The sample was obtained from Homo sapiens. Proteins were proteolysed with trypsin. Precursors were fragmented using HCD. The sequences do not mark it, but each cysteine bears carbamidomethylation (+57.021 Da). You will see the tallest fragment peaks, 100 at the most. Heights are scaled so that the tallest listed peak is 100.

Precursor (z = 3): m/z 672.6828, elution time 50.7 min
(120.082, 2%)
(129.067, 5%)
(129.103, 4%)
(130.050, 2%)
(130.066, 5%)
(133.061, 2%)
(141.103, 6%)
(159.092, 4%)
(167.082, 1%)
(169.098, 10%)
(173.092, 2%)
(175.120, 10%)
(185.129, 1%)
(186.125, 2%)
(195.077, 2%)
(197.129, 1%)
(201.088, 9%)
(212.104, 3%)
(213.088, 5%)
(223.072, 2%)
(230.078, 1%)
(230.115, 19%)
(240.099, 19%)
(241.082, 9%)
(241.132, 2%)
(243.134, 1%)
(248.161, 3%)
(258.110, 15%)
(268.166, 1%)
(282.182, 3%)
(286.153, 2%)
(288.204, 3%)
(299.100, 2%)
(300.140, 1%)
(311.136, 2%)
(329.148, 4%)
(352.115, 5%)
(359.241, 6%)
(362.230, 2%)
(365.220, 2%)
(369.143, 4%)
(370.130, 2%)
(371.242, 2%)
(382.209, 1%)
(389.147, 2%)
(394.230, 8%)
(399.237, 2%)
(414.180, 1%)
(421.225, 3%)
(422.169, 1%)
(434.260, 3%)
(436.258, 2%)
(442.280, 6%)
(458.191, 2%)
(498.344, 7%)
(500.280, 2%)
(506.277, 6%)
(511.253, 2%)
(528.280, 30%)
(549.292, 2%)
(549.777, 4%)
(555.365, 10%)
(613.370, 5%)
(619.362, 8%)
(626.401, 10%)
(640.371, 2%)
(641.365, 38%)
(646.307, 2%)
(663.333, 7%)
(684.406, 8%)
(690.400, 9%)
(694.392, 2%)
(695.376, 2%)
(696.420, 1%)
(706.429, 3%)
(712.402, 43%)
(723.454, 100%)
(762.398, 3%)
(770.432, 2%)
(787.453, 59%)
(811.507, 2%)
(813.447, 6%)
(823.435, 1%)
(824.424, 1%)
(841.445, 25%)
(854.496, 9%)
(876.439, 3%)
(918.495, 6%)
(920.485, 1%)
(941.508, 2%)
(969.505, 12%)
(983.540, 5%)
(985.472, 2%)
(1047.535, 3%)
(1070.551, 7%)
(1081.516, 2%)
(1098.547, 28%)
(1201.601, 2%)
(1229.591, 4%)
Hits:
  REIEIAEQEMPALM(+15.99)ALR | confident
Molecular formula: C85H146N24O28S2; Error: +4.3 ppm; Matched intensity: 83%; Bond coverage: 15 of 16; Source protein: Adenosylhomocysteinase 3 (AHCYL2, Q96HN2)
Peak identities:
ion	m/z
internal-PA-CO	141.103
internal-PA	169.098
internal-AE-CO	173.092
y1	175.120
internal-IA	185.129
internal-AE	201.088
internal-EQ-CO	230.115
internal-EQ-H2O	240.099
internal-EI	243.134
internal-EQ	258.110
internal-PAL	282.182
b2	286.153
y2	288.204
internal-MPA	300.140
internal-AEQ-H2O	311.136
internal-AEQ	329.148
y3	359.241
y7-CH4SO++	362.230
a3	371.242
b3-NH3	382.209
internal-QEM	389.147
y7++	394.230
b3	399.237
b7++	421.225
y4-CH4SO	442.280
internal-AEQE	458.191
y4	506.277
b4-NH3	511.253
b4	528.280
b9++	549.777
y5-CH4SO	555.365
a5	613.370
y5	619.362
y6-CH4SO	626.401
b5	641.365
a6	684.406
y6	690.400
b6-H2O	694.392
b6-NH3	695.376
b6	712.402
y7-CH4SO	723.454
y7-NH3	770.432
y7	787.453
a7	813.447
b7-H2O	823.435
b7-NH3	824.424
b7	841.445
y8-CH4SO	854.496
y8	918.495
a8	941.508
b8	969.505
y9-CH4SO	983.540
y9	1047.535
a9	1070.551
b9-NH3	1081.516
b9	1098.547
a10	1201.601
b10	1229.591